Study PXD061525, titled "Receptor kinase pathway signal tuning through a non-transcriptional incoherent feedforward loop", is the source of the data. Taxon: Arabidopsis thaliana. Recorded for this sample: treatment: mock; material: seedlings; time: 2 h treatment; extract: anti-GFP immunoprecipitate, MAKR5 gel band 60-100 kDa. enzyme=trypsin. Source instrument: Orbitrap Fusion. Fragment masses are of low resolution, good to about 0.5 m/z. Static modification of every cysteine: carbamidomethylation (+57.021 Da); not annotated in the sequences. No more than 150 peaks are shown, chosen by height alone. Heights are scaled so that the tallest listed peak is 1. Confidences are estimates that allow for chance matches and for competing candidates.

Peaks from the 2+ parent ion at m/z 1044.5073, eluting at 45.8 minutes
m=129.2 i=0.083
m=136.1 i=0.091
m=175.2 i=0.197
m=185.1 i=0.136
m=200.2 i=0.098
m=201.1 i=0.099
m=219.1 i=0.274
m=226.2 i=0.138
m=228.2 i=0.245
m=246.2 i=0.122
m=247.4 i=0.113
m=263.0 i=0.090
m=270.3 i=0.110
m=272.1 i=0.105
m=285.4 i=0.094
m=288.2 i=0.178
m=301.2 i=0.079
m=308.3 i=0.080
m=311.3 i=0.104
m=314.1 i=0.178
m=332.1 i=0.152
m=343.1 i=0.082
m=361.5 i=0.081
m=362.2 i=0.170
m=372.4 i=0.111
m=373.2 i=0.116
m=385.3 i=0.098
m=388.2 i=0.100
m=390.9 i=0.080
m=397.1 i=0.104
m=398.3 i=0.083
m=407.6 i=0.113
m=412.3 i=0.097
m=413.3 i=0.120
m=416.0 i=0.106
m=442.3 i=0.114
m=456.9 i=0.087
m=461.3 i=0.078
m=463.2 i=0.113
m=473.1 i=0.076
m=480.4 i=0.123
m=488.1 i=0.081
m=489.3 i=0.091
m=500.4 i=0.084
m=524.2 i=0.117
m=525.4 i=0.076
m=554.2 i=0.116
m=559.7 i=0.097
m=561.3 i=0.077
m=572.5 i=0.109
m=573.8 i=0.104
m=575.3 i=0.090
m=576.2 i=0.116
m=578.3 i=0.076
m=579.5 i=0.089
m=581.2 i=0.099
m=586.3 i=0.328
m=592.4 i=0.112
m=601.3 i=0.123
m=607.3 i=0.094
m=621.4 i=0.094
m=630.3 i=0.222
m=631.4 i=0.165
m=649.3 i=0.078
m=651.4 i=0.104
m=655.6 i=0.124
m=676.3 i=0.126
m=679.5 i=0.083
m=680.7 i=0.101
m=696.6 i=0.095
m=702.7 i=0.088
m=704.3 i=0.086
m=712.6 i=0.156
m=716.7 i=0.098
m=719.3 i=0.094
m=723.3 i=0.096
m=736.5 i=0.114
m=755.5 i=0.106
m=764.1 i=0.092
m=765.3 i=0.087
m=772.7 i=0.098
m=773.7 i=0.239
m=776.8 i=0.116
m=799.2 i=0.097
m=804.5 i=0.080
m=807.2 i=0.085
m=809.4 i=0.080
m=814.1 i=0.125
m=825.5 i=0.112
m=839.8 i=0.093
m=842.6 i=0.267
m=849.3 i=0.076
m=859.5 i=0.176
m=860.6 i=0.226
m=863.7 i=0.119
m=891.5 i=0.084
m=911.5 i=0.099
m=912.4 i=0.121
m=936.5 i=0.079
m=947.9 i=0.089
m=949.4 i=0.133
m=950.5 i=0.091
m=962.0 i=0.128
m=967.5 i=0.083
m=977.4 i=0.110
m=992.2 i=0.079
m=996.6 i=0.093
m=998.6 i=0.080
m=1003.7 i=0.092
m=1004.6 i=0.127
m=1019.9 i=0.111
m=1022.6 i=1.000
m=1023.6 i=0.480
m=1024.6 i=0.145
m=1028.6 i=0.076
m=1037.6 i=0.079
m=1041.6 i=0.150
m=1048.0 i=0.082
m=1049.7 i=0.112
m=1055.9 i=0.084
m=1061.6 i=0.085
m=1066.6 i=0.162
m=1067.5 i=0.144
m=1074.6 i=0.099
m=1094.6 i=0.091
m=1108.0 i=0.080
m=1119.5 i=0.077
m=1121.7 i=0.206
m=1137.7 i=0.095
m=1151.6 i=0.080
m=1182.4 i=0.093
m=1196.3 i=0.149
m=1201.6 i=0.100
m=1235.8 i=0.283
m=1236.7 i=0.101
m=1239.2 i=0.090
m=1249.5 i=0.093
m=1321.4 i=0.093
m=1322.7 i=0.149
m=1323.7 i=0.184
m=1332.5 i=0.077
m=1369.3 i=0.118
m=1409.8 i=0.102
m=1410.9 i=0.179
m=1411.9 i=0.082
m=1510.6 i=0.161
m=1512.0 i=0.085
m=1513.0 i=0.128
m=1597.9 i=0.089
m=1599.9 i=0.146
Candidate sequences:
- VFDESTSSNVYSWNALLR (very strong, 99%)
Modifications: none
Formula: C93H138N24O31
Mass error: +1.9 ppm
Explained intensity: 25%
Backbone bonds with an ion: 12 of 17
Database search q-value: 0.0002
Measured neutral mass: 2087.000 Da
Assigned peaks:
136.1,imm Y
175.2,y1
219.1,a2
270.3,y2-H2O
288.2,y2
362.2,b3
473.1,b4-H2O
578.3,b5
586.3,y5
651.4,a6
755.5,y6-NH3
825.5,a8
859.5,y7
967.5,b9
1004.6,y8-H2O
1022.6,y8
1023.6,y8 13C
1121.7,y9
1235.8,y10
1236.7,y10 13C
1322.7,y11
1409.8,y12
1597.9,y14